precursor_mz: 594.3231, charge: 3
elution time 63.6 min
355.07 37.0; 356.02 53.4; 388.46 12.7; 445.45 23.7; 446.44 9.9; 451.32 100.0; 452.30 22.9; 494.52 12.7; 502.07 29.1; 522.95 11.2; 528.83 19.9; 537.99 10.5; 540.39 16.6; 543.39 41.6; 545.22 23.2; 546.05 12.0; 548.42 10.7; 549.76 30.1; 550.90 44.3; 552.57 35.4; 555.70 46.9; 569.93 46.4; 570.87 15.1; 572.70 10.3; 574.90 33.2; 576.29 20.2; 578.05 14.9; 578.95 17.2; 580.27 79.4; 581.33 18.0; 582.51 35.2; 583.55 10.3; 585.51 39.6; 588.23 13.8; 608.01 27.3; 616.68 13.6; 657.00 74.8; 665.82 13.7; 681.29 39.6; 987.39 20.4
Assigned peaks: 451.32 [y1 +K[TMTpro]]; 580.27 [y2 +E]; 681.29 [y3 +T]; 555.70 [y7++]; 987.39 [b6]; 494.52 [b6++]; 550.90 [b7++ +L]; 665.82 [b9++ +TE]; 445.45 [b6-H3PO4++]; 502.07 [b7-H3PO4++]; 552.57 [b8-H3PO4++]; 616.68 [b9-H3PO4++]; 657.00 [b9-H2O++]; 452.30 [y1 M+1]; 581.33 [y2 M+1]
Best candidate: [TMTpro]-SIS[Phospho]TVDLTEK[TMTpro]
Conf.: possible, 40%
Other contenders: [TMTpro]-SIST[Phospho]VDLTEK[TMTpro], unlikely, 30%; [TMTpro]-S[Phospho]ISTVDLTEK[TMTpro], unlikely, 25%
Same sequence; the site is what is uncertain.
Organism: Mus musculus

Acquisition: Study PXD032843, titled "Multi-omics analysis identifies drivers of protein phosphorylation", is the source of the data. Sample from Mus musculus. Sample conditions: strain: Collaborative Cross strains (mixed in multiplex); material: kidney; treatment: fasted 6 hours; extract: Fe-NTA phosphopeptide enrichment; multiplexed samples: male and female mice of 58 Collaborative Cross strains plus pooled reference. Protease used: trypsin. Acquired with CID fragmentation. MS2 resolution: low (0.5 m/z tolerance).